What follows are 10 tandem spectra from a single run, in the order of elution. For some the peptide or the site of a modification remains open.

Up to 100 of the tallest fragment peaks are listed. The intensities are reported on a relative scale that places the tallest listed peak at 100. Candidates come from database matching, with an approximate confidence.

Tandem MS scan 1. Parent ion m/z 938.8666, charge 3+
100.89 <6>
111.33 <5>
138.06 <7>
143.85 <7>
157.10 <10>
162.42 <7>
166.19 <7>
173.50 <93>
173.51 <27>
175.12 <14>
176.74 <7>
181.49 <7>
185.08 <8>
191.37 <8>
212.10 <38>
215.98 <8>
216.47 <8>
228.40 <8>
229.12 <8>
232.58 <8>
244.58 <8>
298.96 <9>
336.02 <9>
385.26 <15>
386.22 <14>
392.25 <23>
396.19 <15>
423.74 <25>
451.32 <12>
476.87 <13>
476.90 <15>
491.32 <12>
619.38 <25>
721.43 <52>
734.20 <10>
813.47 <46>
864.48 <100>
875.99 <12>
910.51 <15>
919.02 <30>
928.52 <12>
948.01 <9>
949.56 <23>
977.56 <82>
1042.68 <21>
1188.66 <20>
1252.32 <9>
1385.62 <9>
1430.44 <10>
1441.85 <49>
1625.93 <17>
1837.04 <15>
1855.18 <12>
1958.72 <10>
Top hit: (+304.21)-SVGASTGIPNPSPGSSAPQK(+304.21)PLR at M+1 (90%)
Modifications: a TMTpro tag on the N-terminus and a TMTpro tag on K20 | From protein: NHS-like protein 3 (Nhsl3, A2A7S8) | Residues: 812-834
Annotated peaks:
864.48 → b7
977.56 → b8
721.43 → y11++
1441.85 → y11
813.47 → y13++
212.10 → int(PN)
919.02 → y15++
619.38 → b4
392.25 → b1
949.56 → a8
1042.68 → y6
1188.66 → b10
1625.93 → y13
396.19 → int(PNPS)
910.51 → y15-NH3++
385.26 → y3
1837.04 → y15
175.12 → y1
491.32 → b2
157.10 → int(VG)

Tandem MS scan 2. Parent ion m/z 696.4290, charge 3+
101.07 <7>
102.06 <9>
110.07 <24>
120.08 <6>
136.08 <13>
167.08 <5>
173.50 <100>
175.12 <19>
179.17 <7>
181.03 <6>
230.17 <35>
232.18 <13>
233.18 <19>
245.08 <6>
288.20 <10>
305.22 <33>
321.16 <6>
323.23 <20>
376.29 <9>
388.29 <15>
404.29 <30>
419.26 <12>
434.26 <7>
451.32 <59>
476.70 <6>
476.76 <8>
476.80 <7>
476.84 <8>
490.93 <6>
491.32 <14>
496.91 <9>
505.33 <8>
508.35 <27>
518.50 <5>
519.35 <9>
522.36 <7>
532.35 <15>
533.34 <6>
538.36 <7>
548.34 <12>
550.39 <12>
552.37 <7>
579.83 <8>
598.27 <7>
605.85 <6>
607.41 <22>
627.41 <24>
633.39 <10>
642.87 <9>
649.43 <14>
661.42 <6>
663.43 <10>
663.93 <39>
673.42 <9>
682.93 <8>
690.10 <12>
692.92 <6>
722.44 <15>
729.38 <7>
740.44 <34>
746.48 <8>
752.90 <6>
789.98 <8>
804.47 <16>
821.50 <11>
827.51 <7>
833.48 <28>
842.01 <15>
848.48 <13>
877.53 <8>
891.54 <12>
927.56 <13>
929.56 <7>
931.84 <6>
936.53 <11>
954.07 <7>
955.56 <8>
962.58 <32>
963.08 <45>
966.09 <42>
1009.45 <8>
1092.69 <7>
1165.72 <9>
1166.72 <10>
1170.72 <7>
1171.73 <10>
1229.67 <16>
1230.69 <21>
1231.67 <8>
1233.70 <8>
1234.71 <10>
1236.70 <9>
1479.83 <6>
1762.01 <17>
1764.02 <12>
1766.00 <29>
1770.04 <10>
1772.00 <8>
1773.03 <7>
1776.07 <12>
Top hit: (+304.21)-VSGLGDK(+304.21)VDVGK(+304.21) at M+1 (99%)
Modifications: a TMTpro tag on the N-terminus, a TMTpro tag on K7 and a TMTpro tag on K12 | From protein: Filamin-A (Flna, Q8BTM8) | Residues: 976-987
Annotated peaks:
451.32 → y1
740.44 → b9++
305.22 → cleaved tag
404.29 → b1
833.48 → b6
508.35 → y2
627.41 → y6++
607.41 → y3
722.44 → y4
842.01 → y11++
491.32 → b2
548.34 → b3
690.10 → p-H2O+++
821.50 → y5
633.39 → b7++
376.29 → a1
746.48 → int(K(+304.21)VDV)
682.93 → b8++
789.98 → b10++
661.42 → b4

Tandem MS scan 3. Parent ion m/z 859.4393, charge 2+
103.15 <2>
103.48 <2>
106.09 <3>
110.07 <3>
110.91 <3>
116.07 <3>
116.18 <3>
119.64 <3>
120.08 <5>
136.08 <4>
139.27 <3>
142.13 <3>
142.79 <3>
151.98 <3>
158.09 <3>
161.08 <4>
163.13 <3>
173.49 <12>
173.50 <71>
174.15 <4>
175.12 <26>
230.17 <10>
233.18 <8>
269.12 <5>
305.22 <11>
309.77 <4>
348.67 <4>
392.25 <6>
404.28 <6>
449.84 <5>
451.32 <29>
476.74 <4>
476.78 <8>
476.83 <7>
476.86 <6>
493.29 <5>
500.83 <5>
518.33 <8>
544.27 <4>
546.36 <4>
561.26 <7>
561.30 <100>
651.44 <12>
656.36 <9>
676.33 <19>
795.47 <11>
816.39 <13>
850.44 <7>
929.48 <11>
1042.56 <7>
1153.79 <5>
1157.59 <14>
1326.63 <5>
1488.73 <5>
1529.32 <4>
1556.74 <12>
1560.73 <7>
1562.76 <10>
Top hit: (+304.21)-STYC(+57.02)LLN(+0.98)GLTDR (99%)
Modifications: a TMTpro tag on the N-terminus, carbamidomethylation on C4 and deamidation on N7 | From protein: DNA-directed RNA polymerase II subunit RPB2 (Polr2b, Q8CFI7) | Residues: 158-169
Annotated peaks:
561.30 → y5
175.12 → y1
676.33 → y6
1157.59 → b7
816.39 → b4
929.48 → b5
305.22 → cleaved tag
656.36 → b3
850.44 → p-H2O++
1042.56 → b6
392.25 → b1
493.29 → b2
1326.63 → y11
544.27 → y5-NH3
136.08 → Imm-Y
158.09 → y1-NH3

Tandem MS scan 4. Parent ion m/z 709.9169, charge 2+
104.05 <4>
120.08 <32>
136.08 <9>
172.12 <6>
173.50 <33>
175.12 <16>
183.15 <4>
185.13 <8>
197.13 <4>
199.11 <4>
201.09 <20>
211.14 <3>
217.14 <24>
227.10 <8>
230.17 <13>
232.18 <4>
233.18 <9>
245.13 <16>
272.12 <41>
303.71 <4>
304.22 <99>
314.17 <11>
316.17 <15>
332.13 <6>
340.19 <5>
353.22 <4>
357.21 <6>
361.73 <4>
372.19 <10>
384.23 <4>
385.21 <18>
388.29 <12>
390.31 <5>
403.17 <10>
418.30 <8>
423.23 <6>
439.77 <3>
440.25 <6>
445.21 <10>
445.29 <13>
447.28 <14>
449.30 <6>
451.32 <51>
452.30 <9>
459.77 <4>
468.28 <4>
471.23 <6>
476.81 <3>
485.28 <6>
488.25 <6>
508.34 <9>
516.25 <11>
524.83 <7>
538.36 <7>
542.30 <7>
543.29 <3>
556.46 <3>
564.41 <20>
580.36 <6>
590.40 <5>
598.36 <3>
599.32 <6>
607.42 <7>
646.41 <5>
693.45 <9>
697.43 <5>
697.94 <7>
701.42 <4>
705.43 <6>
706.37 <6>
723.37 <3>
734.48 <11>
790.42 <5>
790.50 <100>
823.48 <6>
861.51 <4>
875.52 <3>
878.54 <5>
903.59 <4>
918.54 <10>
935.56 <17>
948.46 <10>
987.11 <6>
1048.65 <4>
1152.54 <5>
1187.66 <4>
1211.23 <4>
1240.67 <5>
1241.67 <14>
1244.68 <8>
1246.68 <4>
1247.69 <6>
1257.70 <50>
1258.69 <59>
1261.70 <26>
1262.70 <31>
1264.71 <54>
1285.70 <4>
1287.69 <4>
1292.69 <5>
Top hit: MIAEAIPELK(+304.21) (99%)
Modifications: a TMTpro tag on K10 | From protein: Malate dehydrogenase, mitochondrial (Mdh2, P08249) | Residues: 315-324
Annotated peaks:
790.50 → y4
451.32 → y1
272.12 → int(AEA)
217.14 → a2
564.41 → y2
385.21 → int(IAEA)
245.13 → b2
316.17 → b3
314.17 → int(IAE)
516.25 → b5
445.21 → b4
693.45 → y3
488.25 → a5
340.19 → int(IPE)
903.59 → y5
104.05 → Imm-M

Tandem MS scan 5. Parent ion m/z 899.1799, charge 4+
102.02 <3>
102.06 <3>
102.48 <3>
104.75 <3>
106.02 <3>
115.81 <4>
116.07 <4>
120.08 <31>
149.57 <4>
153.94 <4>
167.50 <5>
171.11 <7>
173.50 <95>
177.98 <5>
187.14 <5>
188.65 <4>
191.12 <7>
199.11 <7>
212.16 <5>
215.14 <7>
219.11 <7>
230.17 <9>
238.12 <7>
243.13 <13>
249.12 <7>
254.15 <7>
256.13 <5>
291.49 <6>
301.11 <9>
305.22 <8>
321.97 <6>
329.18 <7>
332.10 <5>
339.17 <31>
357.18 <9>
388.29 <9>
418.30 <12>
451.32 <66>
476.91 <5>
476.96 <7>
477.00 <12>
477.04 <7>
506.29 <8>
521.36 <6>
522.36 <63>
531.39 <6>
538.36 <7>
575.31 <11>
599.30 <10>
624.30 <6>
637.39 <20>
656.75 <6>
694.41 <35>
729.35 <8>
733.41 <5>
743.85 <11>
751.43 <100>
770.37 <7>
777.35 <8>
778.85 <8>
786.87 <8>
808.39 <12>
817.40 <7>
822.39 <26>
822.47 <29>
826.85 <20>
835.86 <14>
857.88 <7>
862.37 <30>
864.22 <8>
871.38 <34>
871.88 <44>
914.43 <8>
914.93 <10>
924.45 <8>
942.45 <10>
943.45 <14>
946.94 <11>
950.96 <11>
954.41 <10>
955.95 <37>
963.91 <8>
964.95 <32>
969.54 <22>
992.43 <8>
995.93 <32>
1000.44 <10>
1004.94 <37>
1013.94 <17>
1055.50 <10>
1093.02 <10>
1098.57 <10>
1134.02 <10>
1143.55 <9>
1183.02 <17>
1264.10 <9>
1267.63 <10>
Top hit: (+304.21)-SNS(+79.97)FSDEREFSAPSTPTGTLEFAGGDAK(+304.21) (55%) / (+304.21)-SNSFSDEREFS(+79.97)APSTPTGTLEFAGGDAK(+304.21) (20%) / (+304.21)-SNSFS(+79.97)DEREFSAPSTPTGTLEFAGGDAK(+304.21) (15%) / (+304.21)-S(+79.97)NSFSDEREFSAPSTPTGTLEFAGGDAK(+304.21) (5%)
The fragments leave the site open.
From protein: AHNAK nucleoprotein (Ahnak, E9Q616) | Residues: 5553-5580
Annotated peaks, taking the likeliest candidate:
751.43 → y5
451.32 → y1
522.36 → y2
871.88 → b12++ iso1
1004.94 → b15-H2O++
694.41 → y4
871.38 → b12++
964.95 → b15-H3PO4++
120.08 → Imm-F
862.37 → b12-H2O++
822.47 → y6
822.39 → b12-H3PO4++
969.54 → y7
826.85 → b11-H2O++
637.39 → y3
1013.94 → b15++
1183.02 → b19-H2O++
835.86 → b11++
243.13 → int(LE)
575.31 → b3-H3PO4
914.93 → b14-H3PO4++ iso1
1098.57 → y8
954.41 → b14-H2O++
599.30 → int(PTGTLE)
357.18 → int(APST)
1264.10 → b21-H3PO4++
301.11 → int(AGGD)
914.43 → b14-H3PO4++
305.22 → cleaved tag
506.29 → b2
924.45 → b6-H3PO4
786.87 → b11-H3PO4++
191.12 → int(FA-CO)
199.11 → int(TP)
238.12 → int(SAP-H2O)
215.14 → int(TL)
219.11 → int(FA)
171.11 → int(TP-CO)
256.13 → int(SAP)
187.14 → int(TL-CO)
102.06 → Imm-E

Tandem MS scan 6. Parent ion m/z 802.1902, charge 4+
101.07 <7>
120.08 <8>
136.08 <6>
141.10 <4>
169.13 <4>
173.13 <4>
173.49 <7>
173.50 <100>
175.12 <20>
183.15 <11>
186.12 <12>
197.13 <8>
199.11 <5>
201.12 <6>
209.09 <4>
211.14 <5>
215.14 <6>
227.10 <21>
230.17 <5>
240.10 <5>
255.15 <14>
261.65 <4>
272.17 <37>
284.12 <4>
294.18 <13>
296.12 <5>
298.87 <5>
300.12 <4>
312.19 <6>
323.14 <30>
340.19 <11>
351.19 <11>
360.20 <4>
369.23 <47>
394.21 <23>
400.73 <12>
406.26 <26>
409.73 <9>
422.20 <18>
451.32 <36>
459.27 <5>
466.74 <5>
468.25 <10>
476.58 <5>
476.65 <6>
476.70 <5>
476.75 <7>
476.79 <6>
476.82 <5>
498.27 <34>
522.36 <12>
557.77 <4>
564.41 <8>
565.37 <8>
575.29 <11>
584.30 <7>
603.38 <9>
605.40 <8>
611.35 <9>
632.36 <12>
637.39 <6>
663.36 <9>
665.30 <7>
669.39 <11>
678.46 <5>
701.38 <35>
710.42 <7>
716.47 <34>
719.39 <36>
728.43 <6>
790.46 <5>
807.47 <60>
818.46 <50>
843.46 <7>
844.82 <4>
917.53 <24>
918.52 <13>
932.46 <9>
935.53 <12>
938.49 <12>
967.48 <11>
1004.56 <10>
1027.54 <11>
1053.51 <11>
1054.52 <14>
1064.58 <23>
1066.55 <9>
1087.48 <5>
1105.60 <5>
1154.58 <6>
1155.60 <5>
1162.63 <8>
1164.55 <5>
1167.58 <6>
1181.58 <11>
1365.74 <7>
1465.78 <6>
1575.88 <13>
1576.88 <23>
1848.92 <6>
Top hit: (+304.21)-TPESVVSTGPELQPLTSIEQPVIPEPR at M+1 (98%)
Modifications: a TMTpro tag on the N-terminus | From protein: Mediator of DNA damage checkpoint protein 1 (Mdc1, Q5PSV9) | Residues: 1173-1199
Annotated peaks:
807.47 → y7
818.46 → b5
272.17 → y2
719.39 → b4
701.38 → b4-H2O
498.27 → y4
406.26 → b1
917.53 → b6
1064.58 → y9
1576.88 → y14 iso1
175.12 → y1
255.15 → y2-NH3
1575.88 → y14
294.18 → int(PLT-H2O)
935.53 → y8
632.36 → b3
340.19 → int(PEL)
1004.56 → b7
468.25 → int(PELQ)
611.35 → y5
1162.63 → b9
710.42 → y6
1365.74 → y12
101.07 → Imm-Q
312.19 → int(PLT)
790.46 → a5
1105.60 → b8
459.27 → y8-H2O++
284.12 → int(GPE)

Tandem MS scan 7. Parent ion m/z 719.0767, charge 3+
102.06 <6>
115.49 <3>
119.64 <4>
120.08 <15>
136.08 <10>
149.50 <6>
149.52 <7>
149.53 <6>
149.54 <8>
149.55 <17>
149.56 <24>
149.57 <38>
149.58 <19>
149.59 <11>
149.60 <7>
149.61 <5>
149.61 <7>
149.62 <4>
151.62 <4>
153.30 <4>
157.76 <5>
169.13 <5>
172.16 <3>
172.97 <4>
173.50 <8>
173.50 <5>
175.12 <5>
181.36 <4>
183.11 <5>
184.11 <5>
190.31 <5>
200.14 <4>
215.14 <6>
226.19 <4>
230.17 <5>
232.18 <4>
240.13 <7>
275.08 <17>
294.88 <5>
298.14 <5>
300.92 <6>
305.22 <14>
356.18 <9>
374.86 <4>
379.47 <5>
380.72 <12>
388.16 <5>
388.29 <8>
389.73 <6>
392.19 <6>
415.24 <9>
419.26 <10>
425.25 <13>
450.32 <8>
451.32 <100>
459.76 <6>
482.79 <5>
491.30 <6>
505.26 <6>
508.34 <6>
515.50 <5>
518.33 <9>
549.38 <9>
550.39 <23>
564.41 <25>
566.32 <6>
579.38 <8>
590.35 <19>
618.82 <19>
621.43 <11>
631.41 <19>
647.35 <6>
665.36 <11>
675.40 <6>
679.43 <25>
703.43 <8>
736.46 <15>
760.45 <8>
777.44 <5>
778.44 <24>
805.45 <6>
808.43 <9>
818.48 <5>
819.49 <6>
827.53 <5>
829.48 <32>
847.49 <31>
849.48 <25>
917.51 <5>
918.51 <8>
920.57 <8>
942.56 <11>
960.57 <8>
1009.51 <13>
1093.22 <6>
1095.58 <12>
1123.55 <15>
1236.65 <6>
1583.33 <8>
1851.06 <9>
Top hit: (+304.21)-GIDLGSLVDSDVDLK(+304.21) at M+1 (99%)
Modifications: a TMTpro tag on the N-terminus and a TMTpro tag on K15 | From protein: Sterol regulatory element-binding protein 2 (Srebf2, Q3U1N2) | Residues: 395-409
Annotated peaks:
451.32 → y1
829.48 → b6-H2O
847.49 → b6
564.41 → y2
679.43 → y3
590.35 → b3
305.22 → cleaved tag
1095.58 → y7
942.56 → b7-H2O
960.57 → b7
760.45 → b5
703.43 → b4
819.49 → a6

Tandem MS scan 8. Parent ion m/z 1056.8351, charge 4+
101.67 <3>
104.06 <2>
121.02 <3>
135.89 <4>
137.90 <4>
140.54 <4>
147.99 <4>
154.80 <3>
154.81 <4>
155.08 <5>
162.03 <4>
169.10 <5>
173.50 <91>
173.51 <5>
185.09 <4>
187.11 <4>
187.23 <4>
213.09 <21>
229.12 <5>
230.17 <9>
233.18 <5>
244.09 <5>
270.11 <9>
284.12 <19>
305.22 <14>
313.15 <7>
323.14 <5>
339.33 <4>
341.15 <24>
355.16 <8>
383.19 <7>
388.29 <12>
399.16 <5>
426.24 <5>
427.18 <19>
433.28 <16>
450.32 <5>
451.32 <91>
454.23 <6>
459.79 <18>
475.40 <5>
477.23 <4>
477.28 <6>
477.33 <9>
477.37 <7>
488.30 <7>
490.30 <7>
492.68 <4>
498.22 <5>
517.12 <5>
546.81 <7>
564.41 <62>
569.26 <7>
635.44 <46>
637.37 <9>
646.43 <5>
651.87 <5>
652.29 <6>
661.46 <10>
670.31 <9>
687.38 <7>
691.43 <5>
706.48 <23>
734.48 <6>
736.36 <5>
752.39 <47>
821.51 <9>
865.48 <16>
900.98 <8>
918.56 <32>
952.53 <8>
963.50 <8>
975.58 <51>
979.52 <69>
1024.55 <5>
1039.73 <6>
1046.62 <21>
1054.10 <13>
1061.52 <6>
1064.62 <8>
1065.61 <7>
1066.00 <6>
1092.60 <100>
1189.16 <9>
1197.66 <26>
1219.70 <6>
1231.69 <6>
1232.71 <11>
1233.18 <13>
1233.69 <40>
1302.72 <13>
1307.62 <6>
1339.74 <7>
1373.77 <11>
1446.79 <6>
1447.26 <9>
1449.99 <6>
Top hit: (+304.21)-QGFDLNIPGGEIDTSLK(+304.21)APDVDVSVAGPDAALK(+304.21) at M+2 (99%)
Modifications: a TMTpro tag on the N-terminus, a TMTpro tag on K17 and a TMTpro tag on K33 | From protein: AHNAK nucleoprotein (Ahnak, E9Q616) | Residues: 4820-4852
Annotated peaks:
1092.60 → b7
451.32 → y1
979.52 → b6
564.41 → y2
975.58 → y7
752.39 → b4
635.44 → y3
1233.69 → b18++ iso1
918.56 → y6
1197.66 → b17++
341.15 → int(PGGE)
706.48 → y4
1046.62 → y8
213.09 → int(PD)
284.12 → int(APD)
427.18 → int(PDVD)
459.79 → y6++
865.48 → b5
433.28 → b1
305.22 → cleaved tag
1233.18 → b18++
637.37 → b3
821.51 → y5
1189.16 → b17-NH3++
270.11 → int(GPD)
355.16 → int(PDAA)
383.19 → int(APDV)
569.26 → int(PGGEID)
488.30 → y7++
490.30 → b2
454.23 → int(PGGEI)
734.48 → int(TSLK(+304.21))
229.12 → int(DL)
169.10 → int(AP)
244.09 → int(GGE)
155.08 → int(PG)
187.11 → int(VS)
185.09 → int(PD-CO)

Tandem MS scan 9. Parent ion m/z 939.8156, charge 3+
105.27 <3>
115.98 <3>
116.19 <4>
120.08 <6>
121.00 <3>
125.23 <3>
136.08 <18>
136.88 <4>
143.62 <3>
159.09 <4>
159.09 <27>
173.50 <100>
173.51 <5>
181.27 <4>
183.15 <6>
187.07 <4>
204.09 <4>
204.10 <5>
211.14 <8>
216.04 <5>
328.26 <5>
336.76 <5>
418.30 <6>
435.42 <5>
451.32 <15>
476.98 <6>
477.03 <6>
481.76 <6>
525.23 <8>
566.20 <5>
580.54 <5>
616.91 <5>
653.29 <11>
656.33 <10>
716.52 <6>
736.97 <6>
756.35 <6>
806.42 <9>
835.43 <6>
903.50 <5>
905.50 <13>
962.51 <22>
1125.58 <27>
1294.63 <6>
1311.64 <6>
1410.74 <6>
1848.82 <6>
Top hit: (+304.21)-LDGSEVGYWVLPPSQDQPLVEAN (90%)
Modifications: a TMTpro tag on the N-terminus | From protein: Reticulocalbin-3 (Rcn3, Q8BH97) | Residues: 261-283
Annotated peaks:
1125.58 → b8
159.09 → Imm-W
962.51 → b7
136.08 → Imm-Y
905.50 → b6
653.29 → int(PPSQDQ)
806.42 → b5
525.23 → int(PPSQD)
1294.63 → y12
1410.74 → b10
418.30 → b1
1311.64 → b9
204.10 → y2
187.07 → y2-NH3

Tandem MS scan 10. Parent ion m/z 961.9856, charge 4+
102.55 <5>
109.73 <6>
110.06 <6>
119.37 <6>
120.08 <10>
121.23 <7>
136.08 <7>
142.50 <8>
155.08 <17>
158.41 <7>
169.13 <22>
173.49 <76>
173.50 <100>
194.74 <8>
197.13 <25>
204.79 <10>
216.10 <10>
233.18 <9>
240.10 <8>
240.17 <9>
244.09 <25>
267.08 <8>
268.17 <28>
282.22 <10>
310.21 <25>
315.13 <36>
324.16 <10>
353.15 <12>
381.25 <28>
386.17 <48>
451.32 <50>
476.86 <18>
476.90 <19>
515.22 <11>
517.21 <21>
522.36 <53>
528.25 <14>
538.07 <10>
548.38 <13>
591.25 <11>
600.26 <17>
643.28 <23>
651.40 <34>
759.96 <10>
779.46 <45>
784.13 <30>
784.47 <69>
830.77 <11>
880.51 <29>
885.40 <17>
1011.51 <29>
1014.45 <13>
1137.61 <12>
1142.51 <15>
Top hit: NEAAMPTADAGSTLPVIAIPGIMEDELEQTGAEAK(+304.21) (90%)
Modifications: a TMTpro tag on K35 | From protein: A-kinase anchor protein 8 (Akap8, Q9DBR0) | Residues: 648-682
Annotated peaks:
522.36 → y2
451.32 → y1
386.17 → b4
779.46 → y5
315.13 → b3
651.40 → y3
1011.51 → y16++
880.51 → y6
381.25 → int(PVIA)
268.17 → int(IPG)
310.21 → int(LPV)
244.09 → b2
643.28 → int(PGIMED)
517.21 → b5
528.25 → int(PGIME)
1137.61 → y8
216.10 → a2

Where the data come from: The sample was taken from Mus musculus. Cleavage enzyme: trypsin. Recorded with HCD fragmentation (instrument: Orbitrap Fusion).